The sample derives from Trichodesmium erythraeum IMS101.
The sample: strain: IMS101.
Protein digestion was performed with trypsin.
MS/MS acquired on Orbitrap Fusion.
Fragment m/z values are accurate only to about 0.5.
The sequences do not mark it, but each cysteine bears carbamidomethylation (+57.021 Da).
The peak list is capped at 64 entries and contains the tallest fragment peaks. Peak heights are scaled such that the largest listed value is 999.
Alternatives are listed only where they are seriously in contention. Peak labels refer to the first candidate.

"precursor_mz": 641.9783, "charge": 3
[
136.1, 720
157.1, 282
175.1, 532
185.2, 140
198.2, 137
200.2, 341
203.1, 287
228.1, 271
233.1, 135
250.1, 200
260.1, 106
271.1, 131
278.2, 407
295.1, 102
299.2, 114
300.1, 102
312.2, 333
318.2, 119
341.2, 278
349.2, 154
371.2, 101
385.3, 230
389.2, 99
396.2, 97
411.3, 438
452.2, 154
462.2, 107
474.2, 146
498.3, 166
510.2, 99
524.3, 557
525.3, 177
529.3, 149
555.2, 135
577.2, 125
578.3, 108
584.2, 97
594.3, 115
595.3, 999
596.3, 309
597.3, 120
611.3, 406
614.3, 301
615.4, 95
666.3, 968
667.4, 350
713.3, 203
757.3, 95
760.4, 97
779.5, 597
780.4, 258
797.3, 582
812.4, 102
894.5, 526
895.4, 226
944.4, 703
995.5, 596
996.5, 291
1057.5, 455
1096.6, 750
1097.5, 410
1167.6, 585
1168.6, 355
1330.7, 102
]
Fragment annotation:
m/z 136.1: Y immonium
m/z 157.1: y1-H2O+ or y2++
m/z 175.1: y1+
m/z 203.1: b2+
m/z 260.1: b3+
m/z 295.1: y2-NH3+
m/z 299.2: b4-H2O+
m/z 312.2: y2+
m/z 411.3: y3+
m/z 452.2: a5+
m/z 462.2: b5-H2O+
m/z 498.3: y9++
m/z 524.3: y4+
m/z 525.3: y4+ isotope
m/z 577.2: b6-NH3+ or y5-H2O+
m/z 584.2: y11++
m/z 594.3: b6+
m/z 595.3: y5+
m/z 596.3: y5+ isotope
m/z 666.3: y6+
m/z 667.4: y6+ isotope
m/z 757.3: b7+
m/z 779.5: y7+
m/z 780.4: y7+ isotope
m/z 894.5: y8+
m/z 895.4: y8+ isotope
m/z 995.5: y9+
m/z 996.5: y9+ isotope
m/z 1096.6: y10+
m/z 1097.5: y10+ isotope
m/z 1167.6: y11+
m/z 1168.6: y11+ isotope
m/z 1330.7: y12+
Call: SDGGYNYATTDLAALVHR
Estimated confidence: firm
Modified residues: none
Error: +0.4 ppm
Intensity explained: 64%
Bonds covered: 14 of 17
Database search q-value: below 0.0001
Protein match: Arginine--tRNA ligase (argS, Q10XL4)
Location: 311-328
Protein's organism: Trichodesmium erythraeum
Precursor neutral mass: 1922.913 Da